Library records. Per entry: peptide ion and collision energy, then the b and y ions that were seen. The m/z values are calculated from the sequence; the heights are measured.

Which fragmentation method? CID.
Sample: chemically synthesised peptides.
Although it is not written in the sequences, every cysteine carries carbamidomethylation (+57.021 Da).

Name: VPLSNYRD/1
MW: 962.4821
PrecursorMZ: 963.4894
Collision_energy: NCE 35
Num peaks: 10
290.146 1 y2
397.245 2 b4
453.209 4 y3
511.287 5 b5
567.252 5 y4
654.284 11 y5
674.351 9 b6
767.368 12 y6
830.452 100 b7
864.421 4 y7

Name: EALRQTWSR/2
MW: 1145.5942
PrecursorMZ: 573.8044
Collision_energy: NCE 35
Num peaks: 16
175.119 17 y1
201.087 4 b2
235.640 2 b4 2+
262.151 9 y2
314.171 4 b3
417.222 4 y6 2+
448.230 17 y3
470.272 13 b4
473.764 9 y7 2+
509.283 100 y8 2+
549.278 17 y4
598.331 4 b5
677.337 40 y5
699.378 9 b6
885.458 13 b7
972.490 32 b8

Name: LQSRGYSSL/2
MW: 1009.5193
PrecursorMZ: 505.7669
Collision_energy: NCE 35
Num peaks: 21
219.134 21 y2
242.150 31 b2
243.145 3 b4 2+
271.656 1 b5 2+
306.166 11 y3
329.182 2 b3
353.188 3 b6 2+
385.196 2 y7 2+
396.704 4 b7 2+
440.220 35 b8 2+
449.225 15 y8 2+
469.229 1 y4
485.283 8 b4
526.251 2 y5
542.305 3 b5
682.352 5 y6
705.368 42 b6
769.384 100 y7
792.400 37 b7
879.432 21 b8
897.442 7 y8